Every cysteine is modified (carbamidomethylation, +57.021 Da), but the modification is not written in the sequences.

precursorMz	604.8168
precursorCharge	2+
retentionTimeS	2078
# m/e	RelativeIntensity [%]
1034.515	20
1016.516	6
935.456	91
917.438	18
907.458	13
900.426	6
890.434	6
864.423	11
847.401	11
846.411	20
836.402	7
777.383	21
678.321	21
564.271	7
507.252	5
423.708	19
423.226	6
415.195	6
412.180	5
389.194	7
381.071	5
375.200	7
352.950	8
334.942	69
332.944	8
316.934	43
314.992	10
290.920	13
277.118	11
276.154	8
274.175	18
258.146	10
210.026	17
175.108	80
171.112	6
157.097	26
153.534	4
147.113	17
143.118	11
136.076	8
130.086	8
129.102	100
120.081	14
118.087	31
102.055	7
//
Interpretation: KYSQGNVSAVGV, 0.99
Monoisotopic mass: 1207.6197 Da | Bonds covered: 8 of 11 | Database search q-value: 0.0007 | Precursor neutral mass: 1207.619 Da | Specificity: one end was not made by the enzyme | Residues whose order the peaks leave open: K1-Q4
Identified fragments:
y1 118.087
y2 175.108
y3 274.175
b4 507.252
b5 564.271
b6 678.321
b7 777.383
b7 2+ 389.194
b8 864.423
b9 935.456
b10 1034.515
y2-H2O 157.097
y10-NH3 900.426
b8-H2O 846.411
b8-NH3 847.401
b8-H2O 2+ 423.708
b9-H2O 917.438
b10-H2O 1016.516
a9 907.458
internal AV-CO 143.118
internal AV 171.112
internal VSA 258.146
Y immonium 136.076

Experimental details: Cleaved with trypsin. Note that the data were acquired on Q Exactive with HCD fragmentation.